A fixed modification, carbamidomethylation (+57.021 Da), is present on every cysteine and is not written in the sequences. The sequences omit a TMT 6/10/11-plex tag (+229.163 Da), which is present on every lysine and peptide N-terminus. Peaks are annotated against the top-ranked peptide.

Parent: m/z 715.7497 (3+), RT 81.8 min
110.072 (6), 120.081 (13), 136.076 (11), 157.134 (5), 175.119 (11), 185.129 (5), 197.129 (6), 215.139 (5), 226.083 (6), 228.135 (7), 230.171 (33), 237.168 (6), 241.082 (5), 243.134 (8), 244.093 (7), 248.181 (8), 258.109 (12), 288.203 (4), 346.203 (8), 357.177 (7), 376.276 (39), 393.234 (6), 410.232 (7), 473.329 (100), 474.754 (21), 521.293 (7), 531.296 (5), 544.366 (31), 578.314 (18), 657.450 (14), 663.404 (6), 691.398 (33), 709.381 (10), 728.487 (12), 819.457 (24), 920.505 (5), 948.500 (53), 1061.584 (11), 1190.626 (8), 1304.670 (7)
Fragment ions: Y immonium (136.08), LA-CO internal (157.13), LA internal (185.13), EI-CO internal (215.14), EN-H2O internal (226.08), NL internal (228.14), cleaved tag (230.17), y2(2+) (237.17), EI internal (243.13), EN internal (244.09), QE internal (258.11), IEN internal (357.18), y1 (376.28), b1 (393.23), y2 (473.33), b2 (521.29), y3 (544.37), b3 (578.31), y4 (657.45), a4 (663.40), b4 (691.40), y5 (728.49), b5 (819.46), a6 (920.51), b6 (948.50), b7 (1061.58), b8 (1190.63), b9 (1304.67)
ID: YQGLQEIENLAIAPK
Probability: 0.99
Modified residues: only the fixed ones
Theoretical neutral mass: 2144.2247 Da
Precursor mass error: +1.2 ppm
Explained intensity: 82%
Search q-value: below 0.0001
Measured neutral mass: 2144.227 Da
Residues whose order the peaks leave open: none

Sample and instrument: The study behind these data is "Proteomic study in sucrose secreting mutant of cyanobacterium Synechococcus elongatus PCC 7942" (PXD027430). This one is from Synechococcus elongatus PCC 7942 = FACHB-805. Proteins were digested with trypsin. The instrument used was Q Exactive HF.